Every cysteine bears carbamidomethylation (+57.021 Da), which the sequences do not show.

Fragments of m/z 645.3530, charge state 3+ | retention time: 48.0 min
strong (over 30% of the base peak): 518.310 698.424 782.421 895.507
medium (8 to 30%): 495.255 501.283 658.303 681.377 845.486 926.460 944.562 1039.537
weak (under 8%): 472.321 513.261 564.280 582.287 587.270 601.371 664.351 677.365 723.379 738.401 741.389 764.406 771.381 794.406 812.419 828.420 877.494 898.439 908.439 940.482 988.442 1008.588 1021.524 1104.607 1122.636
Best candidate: EAVNVS(+27.99)LANLLTYPFVR
Estimated probability: 0.70
Measured neutral mass: 1933.037 Da
What each peak is: 495.255 [b5-H2O], 501.283 [y4-NH3], 513.261 [b5], 518.310 [y4], 664.351 [y5-NH3], 681.377 [y5], 723.379 [b7-H2O], 741.389 [b7], 764.406 [y6-H2O], 782.421 [y6], 794.406 [b8-H2O], 812.419 [b8], 877.494 [y7-H2O], 895.507 [y7], 908.439 [b9-H2O], 926.460 [b9], 1008.588 [y8], 1021.524 [b10-H2O], 1039.537 [b10], 1104.607 [y9-H2O], 1122.636 [y9]

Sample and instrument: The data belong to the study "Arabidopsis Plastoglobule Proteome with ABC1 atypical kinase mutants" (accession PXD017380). Organism of origin: Arabidopsis thaliana. Sample details: strain: Col-0; time: 2.5 weeks growth; medium: soil, 16 hour photoperiod. enzyme=trypsin. The mass spectrometer used for acquisition was Q Exactive.